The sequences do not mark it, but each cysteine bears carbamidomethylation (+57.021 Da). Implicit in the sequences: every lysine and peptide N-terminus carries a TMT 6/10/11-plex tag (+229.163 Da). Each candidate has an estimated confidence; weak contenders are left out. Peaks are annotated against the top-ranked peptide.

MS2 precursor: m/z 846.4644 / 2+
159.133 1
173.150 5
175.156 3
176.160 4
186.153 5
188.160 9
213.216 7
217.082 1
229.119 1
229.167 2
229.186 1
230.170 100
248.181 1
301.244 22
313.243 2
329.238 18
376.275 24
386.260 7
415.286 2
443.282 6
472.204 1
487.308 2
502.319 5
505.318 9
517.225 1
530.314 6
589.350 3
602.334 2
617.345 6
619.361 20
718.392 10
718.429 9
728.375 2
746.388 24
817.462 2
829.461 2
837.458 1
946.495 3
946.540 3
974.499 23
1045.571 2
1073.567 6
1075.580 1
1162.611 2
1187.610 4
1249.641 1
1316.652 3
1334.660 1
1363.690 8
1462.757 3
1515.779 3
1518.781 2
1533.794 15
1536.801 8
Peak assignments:
217.082: SE internal
229.119: EV internal
230.170: intact tag
301.244: a1+
329.238: b1+
376.275: y1+
386.260: b2+
415.286: a3+
443.282: b3+
472.204: EVNE internal
487.308: y2-H2O+
502.319: a4+
505.318: y2+
530.314: b4+
589.350: a5+
602.334: y3-NH3+
617.345: b5+
619.361: y3+
718.392: a6+
718.429: y4+
728.375: b6-H2O+
746.388: b6+
829.461: y5-H2O+
837.458: precursor-H2O++
946.540: y6+
974.499: b8+
1045.571: a9+
1073.567: b9+
1075.580: y7+
1162.611: y8+
1187.610: b10+
1249.641: y9+
1316.652: b11+
1363.690: y11+
Interpretation: VGGSSEVEVNEK (confidence 99%)
Modified residues: only the fixed ones; Molecular formula: C66[13C]8H124N16[15N]2O26; Calculated monoisotopic mass: 1690.9143 Da; Mass error: -0.0 ppm; Backbone bonds with an ion: 10 of 11; Observed mass: 1690.914 Da; Order taken from the database: V7-E8

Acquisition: Proteolytic enzyme: trypsin. Which instrument? Q Exactive HF. Fragment peaks have been charge-reduced to 1+ wherever their charge could be determined.